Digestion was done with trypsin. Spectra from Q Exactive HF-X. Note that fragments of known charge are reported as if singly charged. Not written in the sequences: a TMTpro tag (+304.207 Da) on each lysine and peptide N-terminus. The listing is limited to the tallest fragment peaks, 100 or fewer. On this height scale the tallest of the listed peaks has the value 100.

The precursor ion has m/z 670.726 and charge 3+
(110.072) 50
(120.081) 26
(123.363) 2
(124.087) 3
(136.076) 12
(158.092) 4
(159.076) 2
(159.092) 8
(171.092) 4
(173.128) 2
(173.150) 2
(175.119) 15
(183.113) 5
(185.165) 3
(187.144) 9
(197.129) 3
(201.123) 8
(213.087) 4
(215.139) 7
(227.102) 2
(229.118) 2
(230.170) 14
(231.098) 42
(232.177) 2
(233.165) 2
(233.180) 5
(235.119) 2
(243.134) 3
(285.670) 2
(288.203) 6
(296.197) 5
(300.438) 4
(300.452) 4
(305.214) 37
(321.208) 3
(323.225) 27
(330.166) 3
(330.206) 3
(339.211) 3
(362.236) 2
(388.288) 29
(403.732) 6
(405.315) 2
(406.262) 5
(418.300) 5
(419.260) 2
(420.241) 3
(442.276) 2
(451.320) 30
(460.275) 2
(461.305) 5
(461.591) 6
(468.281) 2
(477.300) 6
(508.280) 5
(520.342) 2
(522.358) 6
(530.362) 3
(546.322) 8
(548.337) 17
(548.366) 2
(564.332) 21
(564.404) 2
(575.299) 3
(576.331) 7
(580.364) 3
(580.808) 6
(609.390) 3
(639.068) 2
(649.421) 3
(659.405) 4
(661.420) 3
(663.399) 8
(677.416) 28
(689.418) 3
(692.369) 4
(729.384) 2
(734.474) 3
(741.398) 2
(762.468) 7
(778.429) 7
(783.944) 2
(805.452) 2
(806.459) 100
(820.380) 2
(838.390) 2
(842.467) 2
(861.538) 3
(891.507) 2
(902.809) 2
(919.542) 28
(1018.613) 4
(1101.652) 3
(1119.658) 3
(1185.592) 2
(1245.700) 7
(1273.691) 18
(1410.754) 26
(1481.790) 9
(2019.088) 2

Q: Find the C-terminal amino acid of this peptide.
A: Aspartate, i.e. D.

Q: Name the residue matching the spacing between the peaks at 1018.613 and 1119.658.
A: The peaks are 101.045 apart, matching threonine (T) with residue mass 101.048.

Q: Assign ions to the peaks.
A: 231.098 y2 | 663.399 y3 | 778.429 y4 | 891.507 y5 | 546.322 y7²⁺ | 406.262 b1 | 477.300 b2 | 564.332 b3 | 677.416 b4 | 806.459 b5 | 919.542 b6 | 1018.613 b7 | 1119.658 b8 | 213.087 y2-H2O | 659.405 b4-H2O | 1101.652 b8-H2O | 649.421 a4 | 330.166 internal SIE | 661.420 internal LDK | 762.468 internal TLDK | 305.214 cleaved tag

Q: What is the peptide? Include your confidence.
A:
- TASIEIVTLDKPD (confidence 0.99)

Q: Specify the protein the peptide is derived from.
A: Titin (TTN, Q8WZ42), residues 24239 to 24251.

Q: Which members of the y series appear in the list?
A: y2, y3, y4, y5 and y7.

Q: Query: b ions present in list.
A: b1, b2, b3, b4, b5, b6, b7 and b8.

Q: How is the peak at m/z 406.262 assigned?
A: That peak, m/z 406.262, is b1: the first residue (T), charge 1+.